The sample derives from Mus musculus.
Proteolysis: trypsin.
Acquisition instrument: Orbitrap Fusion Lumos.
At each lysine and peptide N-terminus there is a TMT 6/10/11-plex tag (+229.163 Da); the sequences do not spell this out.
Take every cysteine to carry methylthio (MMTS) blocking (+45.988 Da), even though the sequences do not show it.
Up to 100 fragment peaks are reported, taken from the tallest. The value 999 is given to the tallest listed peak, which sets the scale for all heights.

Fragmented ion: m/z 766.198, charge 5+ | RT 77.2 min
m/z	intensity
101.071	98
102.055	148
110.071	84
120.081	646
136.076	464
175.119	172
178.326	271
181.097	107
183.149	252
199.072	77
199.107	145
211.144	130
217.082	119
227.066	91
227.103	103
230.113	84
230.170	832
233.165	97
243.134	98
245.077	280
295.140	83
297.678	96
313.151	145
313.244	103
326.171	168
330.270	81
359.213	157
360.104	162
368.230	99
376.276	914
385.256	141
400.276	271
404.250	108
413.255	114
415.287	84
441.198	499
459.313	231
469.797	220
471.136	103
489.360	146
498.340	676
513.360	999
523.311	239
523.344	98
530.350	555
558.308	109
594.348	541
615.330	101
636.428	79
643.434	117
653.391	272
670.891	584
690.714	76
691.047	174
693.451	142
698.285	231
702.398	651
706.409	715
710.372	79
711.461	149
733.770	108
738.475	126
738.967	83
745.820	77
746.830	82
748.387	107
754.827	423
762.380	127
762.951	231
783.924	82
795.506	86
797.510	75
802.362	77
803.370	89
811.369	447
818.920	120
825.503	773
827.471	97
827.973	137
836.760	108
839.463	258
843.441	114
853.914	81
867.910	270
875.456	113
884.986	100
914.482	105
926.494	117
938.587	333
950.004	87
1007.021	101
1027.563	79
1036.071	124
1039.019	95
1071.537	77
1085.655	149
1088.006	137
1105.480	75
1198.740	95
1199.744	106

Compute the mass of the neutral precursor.
Evaluating 5 × (m/z − 1.00728) gives 3825.954 Da.

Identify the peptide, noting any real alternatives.
1. GIIPTNLFLQDEDEDEDELAGKSPEDLPLR	99%

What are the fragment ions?
Q immonium 101.071
E immonium 102.055
F immonium 120.081
y1 175.119
tag ion 230.170
internal PTN-18 295.140
internal PTN 313.151
internal DLP 326.171
internal DED 360.104
y3-17 368.230
y3 385.256
b2 400.276
y4 498.340
b3 513.360
y10^2+ 670.891
b5-18 693.451
y11^2+ 706.409
b5 711.461
y12^2+ 762.951
a6 797.510
b6 825.503
y13^2+ 827.471
y13^2+ isotope 827.973
y7 839.463
y14^2+ 884.986
y8 926.494
b7 938.587
y16^2+ 1007.021
y17^2+ 1071.537
b8 1085.655
b9 1198.740
b9 isotope 1199.744

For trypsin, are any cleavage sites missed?
1 found, after K22.

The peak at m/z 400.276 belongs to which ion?
For m/z 400.276, the assignment is b2: the first 2 residues (GI), charge 1+.

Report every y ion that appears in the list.
y1, y3, y4, y7, y8, y10, y11, y12, y13, y14, y16 and y17.